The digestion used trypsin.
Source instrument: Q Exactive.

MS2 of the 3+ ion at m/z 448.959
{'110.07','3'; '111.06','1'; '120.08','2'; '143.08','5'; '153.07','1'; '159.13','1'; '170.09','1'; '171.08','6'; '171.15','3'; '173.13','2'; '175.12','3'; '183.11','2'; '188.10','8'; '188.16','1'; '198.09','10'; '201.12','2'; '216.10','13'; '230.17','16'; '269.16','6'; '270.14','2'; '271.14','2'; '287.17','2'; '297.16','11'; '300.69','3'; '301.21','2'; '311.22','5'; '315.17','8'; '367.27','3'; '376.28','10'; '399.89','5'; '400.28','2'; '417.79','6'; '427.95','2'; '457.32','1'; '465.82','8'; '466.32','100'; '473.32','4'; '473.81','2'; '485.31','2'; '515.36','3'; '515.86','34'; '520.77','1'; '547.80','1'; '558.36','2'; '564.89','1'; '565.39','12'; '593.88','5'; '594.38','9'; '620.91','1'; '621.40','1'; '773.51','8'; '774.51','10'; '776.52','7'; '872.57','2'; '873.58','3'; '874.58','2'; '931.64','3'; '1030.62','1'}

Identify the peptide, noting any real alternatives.
NTVVPTK(+229.16)K(+229.16)
Reliability: firm
Other contenders: none close

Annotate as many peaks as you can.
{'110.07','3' [?]; '111.06','1' [?]; '120.08','2' [?]; '143.08','5' [?]; '153.07','1' [?]; '159.13','1' [?]; '170.09','1' [?]; '171.08','6' [?]; '171.15','3' [?]; '173.13','2' [int(TV-CO)]; '175.12','3' [?]; '183.11','2' [int(TV-H2O)]; '188.10','8' [a2]; '188.16','1' [?]; '198.09','10' [b2-H2O]; '201.12','2' [int(TV)]; '216.10','13' [b2]; '230.17','16' [cleaved tag]; '269.16','6' [?]; '270.14','2' [?]; '271.14','2' [?]; '287.17','2' [a3]; '297.16','11' [b3-H2O]; '300.69','3' [?]; '301.21','2' [?]; '311.22','5' [?]; '315.17','8' [b3]; '367.27','3' [y2^2+]; '376.28','10' [y1]; '399.89','5' [?]; '400.28','2' [?]; '417.79','6' [y3^2+]; '427.95','2' [?]; '457.32','1' [y4-H2O^2+]; '465.82','8' [?]; '466.32','100' [y4^2+]; '473.32','4' [?]; '473.81','2' [?]; '485.31','2' [?]; '515.36','3' [?]; '515.86','34' [y5^2+]; '520.77','1' [?]; '547.80','1' [?]; '558.36','2' [?]; '564.89','1' [?]; '565.39','12' [y6^2+]; '593.88','5' [?]; '594.38','9' [?]; '620.91','1' [?]; '621.40','1' [?]; '773.51','8' [?]; '774.51','10' [?]; '776.52','7' [?]; '872.57','2' [?]; '873.58','3' [?]; '874.58','2' [?]; '931.64','3' [y4]; '1030.62','1' [?]}

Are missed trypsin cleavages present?
1 skipped, after K7.